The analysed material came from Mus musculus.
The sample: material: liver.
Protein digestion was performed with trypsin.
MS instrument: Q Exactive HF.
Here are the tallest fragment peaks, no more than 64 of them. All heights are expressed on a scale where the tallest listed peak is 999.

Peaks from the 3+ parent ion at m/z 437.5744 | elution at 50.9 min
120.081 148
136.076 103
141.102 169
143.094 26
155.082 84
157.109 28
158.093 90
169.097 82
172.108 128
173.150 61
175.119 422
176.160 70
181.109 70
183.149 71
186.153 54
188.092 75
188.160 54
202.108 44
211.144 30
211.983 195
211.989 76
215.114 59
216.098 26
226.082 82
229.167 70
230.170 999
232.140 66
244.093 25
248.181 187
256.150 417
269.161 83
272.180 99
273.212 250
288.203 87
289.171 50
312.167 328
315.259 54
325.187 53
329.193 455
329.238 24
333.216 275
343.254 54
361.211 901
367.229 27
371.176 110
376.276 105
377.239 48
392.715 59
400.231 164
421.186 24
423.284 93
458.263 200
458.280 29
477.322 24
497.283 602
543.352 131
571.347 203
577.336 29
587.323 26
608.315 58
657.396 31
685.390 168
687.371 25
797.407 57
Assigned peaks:
175.119	y1
232.140	y2
329.193	y3
400.231	y4
497.283	y5
361.211	b1
458.263	b2
571.347	b3
685.390	b4
157.109	y1-H2O
158.093	y1-NH3
215.114	y2-NH3
312.167	y3-NH3
608.315	y6-H2O
797.407	b5-NH3
333.216	a1
543.352	a3
657.396	a4
141.102	internal-PA-CO
155.082	internal-PG
169.097	internal-PA
183.149	internal-PI-CO
211.144	internal-PI
216.098	internal-NE-CO
226.082	internal-NE-H2O
244.093	internal-NE
325.187	internal-PIN
230.170	intact tag
Peptide candidates:
- [TMT6plex]-MPINEPAPGR (0.99)
PTMs: a TMT 6/10/11-plex tag on the N-terminus
Elemental formula: C54[13C]4H96N15[15N]O16S
Calculated monoisotopic mass: 1309.7015 Da
Explained intensity: 66%
Bonds covered: 9 of 9
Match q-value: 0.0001
Protein match: 4-hydroxyphenylpyruvate dioxygenase (Hpd, P49429)
Protein positions: 238-247
Protein's organism: Mus musculus